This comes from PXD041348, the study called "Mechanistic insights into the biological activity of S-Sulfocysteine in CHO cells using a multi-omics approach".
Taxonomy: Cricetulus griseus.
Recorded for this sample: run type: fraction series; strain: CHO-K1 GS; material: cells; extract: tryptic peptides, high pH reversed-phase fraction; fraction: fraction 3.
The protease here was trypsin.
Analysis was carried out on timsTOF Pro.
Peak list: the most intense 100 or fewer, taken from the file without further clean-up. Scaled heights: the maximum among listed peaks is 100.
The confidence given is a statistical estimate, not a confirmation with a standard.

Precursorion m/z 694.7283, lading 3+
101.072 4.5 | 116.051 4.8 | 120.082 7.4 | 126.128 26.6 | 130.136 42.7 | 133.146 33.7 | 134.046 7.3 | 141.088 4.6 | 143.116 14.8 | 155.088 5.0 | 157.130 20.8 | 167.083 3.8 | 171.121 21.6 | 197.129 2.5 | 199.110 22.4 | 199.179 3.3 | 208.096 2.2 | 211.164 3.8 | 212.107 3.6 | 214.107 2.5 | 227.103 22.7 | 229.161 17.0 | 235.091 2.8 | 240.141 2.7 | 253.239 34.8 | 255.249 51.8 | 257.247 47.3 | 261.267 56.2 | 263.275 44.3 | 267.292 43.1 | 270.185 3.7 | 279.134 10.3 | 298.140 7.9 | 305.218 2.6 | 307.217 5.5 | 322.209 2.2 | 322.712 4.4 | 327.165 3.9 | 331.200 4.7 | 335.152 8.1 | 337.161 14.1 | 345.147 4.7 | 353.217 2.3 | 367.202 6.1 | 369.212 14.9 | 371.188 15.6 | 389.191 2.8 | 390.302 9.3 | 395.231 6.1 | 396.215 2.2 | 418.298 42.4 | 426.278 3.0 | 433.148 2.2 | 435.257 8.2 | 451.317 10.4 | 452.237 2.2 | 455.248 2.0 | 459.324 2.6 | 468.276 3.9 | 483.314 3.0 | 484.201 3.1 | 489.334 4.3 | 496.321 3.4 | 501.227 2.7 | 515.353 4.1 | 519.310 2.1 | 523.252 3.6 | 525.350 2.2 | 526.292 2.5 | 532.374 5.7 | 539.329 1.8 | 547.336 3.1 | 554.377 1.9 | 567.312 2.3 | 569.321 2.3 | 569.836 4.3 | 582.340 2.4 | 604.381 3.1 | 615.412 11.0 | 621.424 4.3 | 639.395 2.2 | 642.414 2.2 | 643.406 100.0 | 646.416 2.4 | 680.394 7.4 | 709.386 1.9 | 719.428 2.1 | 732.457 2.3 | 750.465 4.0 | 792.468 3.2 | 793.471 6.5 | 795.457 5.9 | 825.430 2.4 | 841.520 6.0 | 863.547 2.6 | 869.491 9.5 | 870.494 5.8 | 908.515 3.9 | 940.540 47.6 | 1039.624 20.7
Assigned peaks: {"235.091": "y2 +TD", "418.298": "b1 +[TMTpro]-L", "515.353": "b2 +P", "643.406": "b3 +Q", "869.491": "b5 +PE", "940.540": "b6 +A", "1039.624": "b7 +V", "345.147": "y3-H2O", "501.227": "y5-H2O", "390.302": "a1", "615.412": "a3", "298.140": "internal-PEA", "523.252": "internal-PQPEA", "567.312": "internal-PEAVVA", "101.072": "Q immonium", "126.128": "tag reporter", "130.136": "tag reporter", "133.146": "tag reporter", "870.494": "b5 iso1"}
Top hit: [TMTpro]-LPQPEAVVALLQGVQTD (prob. 0.60); alternatively other (prob. 0.40)